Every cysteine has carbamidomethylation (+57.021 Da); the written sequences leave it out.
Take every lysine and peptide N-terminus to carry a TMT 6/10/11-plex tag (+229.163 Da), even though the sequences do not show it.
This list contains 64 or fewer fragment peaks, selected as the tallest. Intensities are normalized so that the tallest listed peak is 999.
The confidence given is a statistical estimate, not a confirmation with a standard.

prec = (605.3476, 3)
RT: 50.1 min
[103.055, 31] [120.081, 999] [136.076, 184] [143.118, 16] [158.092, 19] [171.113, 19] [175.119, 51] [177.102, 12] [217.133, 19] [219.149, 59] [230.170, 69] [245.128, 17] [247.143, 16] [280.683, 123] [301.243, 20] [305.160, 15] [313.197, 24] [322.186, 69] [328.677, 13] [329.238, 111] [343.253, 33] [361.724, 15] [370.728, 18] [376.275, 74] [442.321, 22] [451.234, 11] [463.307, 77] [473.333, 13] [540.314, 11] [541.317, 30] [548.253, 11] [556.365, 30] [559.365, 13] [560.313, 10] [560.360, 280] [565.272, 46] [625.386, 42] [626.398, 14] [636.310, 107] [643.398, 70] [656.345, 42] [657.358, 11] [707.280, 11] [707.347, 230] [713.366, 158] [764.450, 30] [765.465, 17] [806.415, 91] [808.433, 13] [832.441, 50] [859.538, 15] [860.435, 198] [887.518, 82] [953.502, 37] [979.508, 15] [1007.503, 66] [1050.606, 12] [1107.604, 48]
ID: LVNSPFYGFPSK
Estimated confidence: 99%
Elemental formula: C82[13C]8H134N16[15N]2O21; Calculated mass: 1813.0180 Da; Cleavages seen: 10 of 11; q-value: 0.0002; From protein: HDOD domain-containing protein (E8L03_10705, A0ABX6NGG7); Organism: Oceanidesulfovibrio marinus; Measured neutral mass: 1813.021 Da; Residues whose order the peaks leave open: P5-F6
Assigned peaks:
- 376.275: y1
- 463.307: y2
- 560.360: y3
- 280.683: y3++
- 764.450: y5
- 343.253: b1
- 442.321: b2
- 556.365: b3
- 643.398: b4
- 887.518: b6
- 1107.604: b8
- 625.386: b4-H2O
- 217.133: PF-CO internal
- 245.128: PF internal
- 120.081: F immonium
- 136.076: Y immonium
- 230.170: tag ion
Further peaks fit a co-eluting peptide: VPDDGFFVAANEFR (3+), giving y1 175.119, y2 322.186, b3 541.317, y4 565.272, y5 636.310, b4 656.345, y6 707.347, b5 713.366, y7 806.415, b6 860.435, b7 1007.503

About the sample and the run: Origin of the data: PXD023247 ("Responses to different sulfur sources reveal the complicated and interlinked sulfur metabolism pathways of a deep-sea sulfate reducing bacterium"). The sample was prepared from Oceanidesulfovibrio marinus. The sample: run type: fraction series; strain: CS1; material: cells. Protein digestion was performed with trypsin. The mass spectrometer used was Q Exactive Plus, with HCD as the fragmentation method.